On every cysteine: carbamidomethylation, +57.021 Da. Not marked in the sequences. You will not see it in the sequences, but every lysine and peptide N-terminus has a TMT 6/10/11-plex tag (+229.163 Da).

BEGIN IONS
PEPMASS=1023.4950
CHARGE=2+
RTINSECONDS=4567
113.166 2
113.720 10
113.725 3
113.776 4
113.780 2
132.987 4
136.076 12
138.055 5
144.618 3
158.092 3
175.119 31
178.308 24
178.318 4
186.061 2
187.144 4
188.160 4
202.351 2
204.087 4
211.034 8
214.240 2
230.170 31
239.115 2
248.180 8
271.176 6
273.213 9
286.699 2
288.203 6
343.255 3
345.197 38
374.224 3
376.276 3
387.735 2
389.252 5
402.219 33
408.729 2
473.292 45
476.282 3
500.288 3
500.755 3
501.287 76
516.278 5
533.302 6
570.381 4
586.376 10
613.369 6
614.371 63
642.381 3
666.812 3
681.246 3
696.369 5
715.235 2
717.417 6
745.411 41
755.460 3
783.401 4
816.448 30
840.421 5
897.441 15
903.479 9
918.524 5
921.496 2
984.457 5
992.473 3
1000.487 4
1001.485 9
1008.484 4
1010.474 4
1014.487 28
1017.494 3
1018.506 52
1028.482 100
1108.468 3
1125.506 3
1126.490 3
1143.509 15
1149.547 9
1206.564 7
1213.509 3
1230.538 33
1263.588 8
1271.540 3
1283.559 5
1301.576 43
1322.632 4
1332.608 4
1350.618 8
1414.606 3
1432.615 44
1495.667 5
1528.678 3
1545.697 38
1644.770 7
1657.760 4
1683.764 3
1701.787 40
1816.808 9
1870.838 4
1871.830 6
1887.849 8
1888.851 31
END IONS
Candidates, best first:
#1 DGVLMASDMGGSYGSTLR 99%
PTMs: only the fixed ones | Molecular formula: C82[13C]4H141N22[15N]O30S2 | Calculated monoisotopic mass: 2044.9761 Da | Precursor mass error: -0.3 ppm | Bonds covered: 17 of 17 | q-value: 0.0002 | From protein: Proteasome subunit beta type-4 (PBG1, Q7DLR9) | Protein's organism: Arabidopsis thaliana
Explained peaks: 136.076: imm(Y) | 158.092: y1-NH3 | 175.119: y1 | 230.170: intact tag | 271.176: y2-NH3 | 288.203: y2 | 345.197: b1 | 374.224: a2 | 389.252: y3 | 402.219: b2 | 473.292: a3 | 476.282: y4 | 501.287: b3 | 516.278: y5-NH3 | 533.302: y5 | 586.376: a4 | 614.371: b4 | 696.369: y6 | 717.417: a5 | 745.411: b5 | 783.401: y7 | 816.448: b6 | 840.421: y8 | 897.441: y9 | 903.479: b7 | 1000.487: b8-H2O | 1010.474: y10-H2O | 1014.487: precursor-H2O++ | 1018.506: b8 | 1028.482: y10 | 1125.506: y11-H2O | 1126.490: y11-NH3 | 1143.509: y11 | 1149.547: b9 | 1206.564: b10 | 1213.509: y12-NH3 | 1230.538: y12 | 1263.588: b11 | 1283.559: y13-H2O | 1301.576: y13 | 1322.632: a12 | 1332.608: b12-H2O | 1350.618: b12 | 1414.606: y14-H2O | 1432.615: y14 | 1495.667: b13-H2O | 1528.678: y15-NH3 | 1545.697: y15 | 1644.770: y16 | 1701.787: y17

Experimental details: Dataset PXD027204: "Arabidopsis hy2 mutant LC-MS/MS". Sample organism: Arabidopsis thaliana. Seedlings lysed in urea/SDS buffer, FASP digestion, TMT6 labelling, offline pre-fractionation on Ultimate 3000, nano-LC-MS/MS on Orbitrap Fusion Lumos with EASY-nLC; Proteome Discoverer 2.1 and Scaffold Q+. Experimental condition: strain: Col-4; material: seedlings; genotype: wild type; medium: half-strength Murashige and Skoog, 1% sucrose, agar; fraction: 5. Digestion enzyme: trypsin. MS instrument: Orbitrap Fusion Lumos | fragmentation: HCD.